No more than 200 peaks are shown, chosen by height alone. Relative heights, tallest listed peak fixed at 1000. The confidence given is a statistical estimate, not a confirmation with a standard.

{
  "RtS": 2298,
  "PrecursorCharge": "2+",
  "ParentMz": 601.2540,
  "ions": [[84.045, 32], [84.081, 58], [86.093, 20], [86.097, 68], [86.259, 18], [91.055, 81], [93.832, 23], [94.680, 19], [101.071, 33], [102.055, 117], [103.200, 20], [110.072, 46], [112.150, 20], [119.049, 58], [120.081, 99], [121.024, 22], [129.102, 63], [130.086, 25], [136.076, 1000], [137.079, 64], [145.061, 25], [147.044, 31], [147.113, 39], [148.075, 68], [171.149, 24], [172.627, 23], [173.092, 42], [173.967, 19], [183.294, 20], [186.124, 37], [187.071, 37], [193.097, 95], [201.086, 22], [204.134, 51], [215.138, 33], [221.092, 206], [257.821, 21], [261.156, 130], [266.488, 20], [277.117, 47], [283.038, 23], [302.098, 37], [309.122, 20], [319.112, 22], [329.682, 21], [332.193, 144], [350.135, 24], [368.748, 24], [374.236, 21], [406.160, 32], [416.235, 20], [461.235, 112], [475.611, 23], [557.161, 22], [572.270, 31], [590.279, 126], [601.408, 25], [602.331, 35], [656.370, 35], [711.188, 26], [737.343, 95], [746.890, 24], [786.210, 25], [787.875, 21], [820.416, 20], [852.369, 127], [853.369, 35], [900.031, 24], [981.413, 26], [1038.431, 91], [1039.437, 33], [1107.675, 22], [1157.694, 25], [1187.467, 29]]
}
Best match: YGEDFEEAGGK
Reliability: 99%
Mods: none
Monoisotopic mass: 1200.4935 Da
Precursor error: -0.0 ppm
Explained intensity: 72%
Bonds covered: 10 of 10
Protein: L-2-hydroxyglutarate dehydrogenase, mitochondrial (L2HGDH, A0A671X3U8)
Location: 211-221
Precursor neutral mass: 1200.493 Da
Fragment ions:
* 84.045 = immonium E-H2O
* 84.081 = immonium K-NH3
* 102.055 = immonium E
* 120.081 = immonium F
* 129.102 = y1-H2O+
* 130.086 = y1-NH3+
* 136.076 = immonium Y
* 137.079 = immonium Y isotope
* 147.113 = y1+
* 173.092 = int EA-CO
* 186.124 = y2-H2O+
* 187.071 = int GE
* 193.097 = a2+
* 201.086 = int EA
* 204.134 = y2+
* 221.092 = b2+
* 261.156 = y3+
* 277.117 = int FE
* 302.098 = int GED
* 332.193 = y4+
* 350.135 = b3+
* 406.160 = int FEE
* 461.235 = y5+
* 572.270 = y6-H2O+
* 590.279 = y6+
* 737.343 = y7+
* 852.369 = y8+
* 853.369 = y8+ isotope
* 981.413 = y9+
* 1038.431 = y10+
* 1039.437 = y10+ isotope

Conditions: Organism(s): Sparus aurata. Sample details: material: liver; trial: overcrowding; time: 54 days. Cleavage enzyme: trypsin. Which instrument? Q Exactive.